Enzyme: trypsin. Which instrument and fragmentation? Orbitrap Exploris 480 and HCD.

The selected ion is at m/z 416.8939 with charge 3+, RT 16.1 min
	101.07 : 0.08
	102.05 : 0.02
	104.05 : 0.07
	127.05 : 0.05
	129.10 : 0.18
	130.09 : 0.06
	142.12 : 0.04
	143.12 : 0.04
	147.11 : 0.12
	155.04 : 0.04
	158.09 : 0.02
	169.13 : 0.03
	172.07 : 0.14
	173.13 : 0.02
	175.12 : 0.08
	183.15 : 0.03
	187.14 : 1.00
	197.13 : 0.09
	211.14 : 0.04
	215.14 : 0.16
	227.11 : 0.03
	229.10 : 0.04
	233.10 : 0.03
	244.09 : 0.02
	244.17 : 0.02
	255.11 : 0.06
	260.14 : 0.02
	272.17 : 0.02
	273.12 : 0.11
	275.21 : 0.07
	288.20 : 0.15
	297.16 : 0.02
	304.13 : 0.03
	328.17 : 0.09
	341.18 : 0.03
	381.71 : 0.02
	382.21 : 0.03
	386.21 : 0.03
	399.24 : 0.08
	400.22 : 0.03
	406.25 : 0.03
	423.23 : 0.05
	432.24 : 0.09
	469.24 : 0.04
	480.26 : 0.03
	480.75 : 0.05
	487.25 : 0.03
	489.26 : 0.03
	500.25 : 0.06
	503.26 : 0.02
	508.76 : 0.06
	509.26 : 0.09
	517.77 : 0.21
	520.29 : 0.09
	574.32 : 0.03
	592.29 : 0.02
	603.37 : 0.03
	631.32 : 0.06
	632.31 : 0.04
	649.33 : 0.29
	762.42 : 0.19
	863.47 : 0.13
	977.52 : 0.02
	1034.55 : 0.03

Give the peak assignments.
147.11 y1
275.21 y2
406.25 y3
520.29 y4
649.33 y5
762.42 y6
381.71 y6++
863.47 y7
432.24 y7++
489.26 y8++
517.77 y9++
574.32 y10++
215.14 b2
386.21 b4
487.25 b5
129.10 y1-H2O
130.09 y1-NH3
631.32 y5-H2O
632.31 y5-NH3
423.23 y7-H2O++
480.26 y8-H2O++
480.75 y8-NH3++
508.76 y9-H2O++
509.26 y9-NH3++
197.13 b2-H2O
469.24 b5-H2O
187.14 a2
244.17 a3
172.07 int(GN)
244.09 int(EN)
255.11 int(GNT-H2O)
260.14 int(MK)
273.12 int(GNT)
102.05 imm. E
104.05 imm. M

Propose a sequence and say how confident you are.
TIGNTLENMKK
Conf.: 99%

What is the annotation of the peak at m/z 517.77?
Ion y9++ is the peak at m/z 517.77: the last 9 residues (GNTLENMKK), charge 2+.

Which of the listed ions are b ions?
b2, b4 and b5.

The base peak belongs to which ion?
m/z 187.14 is assigned as a2, that is, the first 2 residues (TI), charge 1+, minus CO.

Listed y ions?
y1, y2, y3, y4, y5, y6, y7, y8, y9 and y10.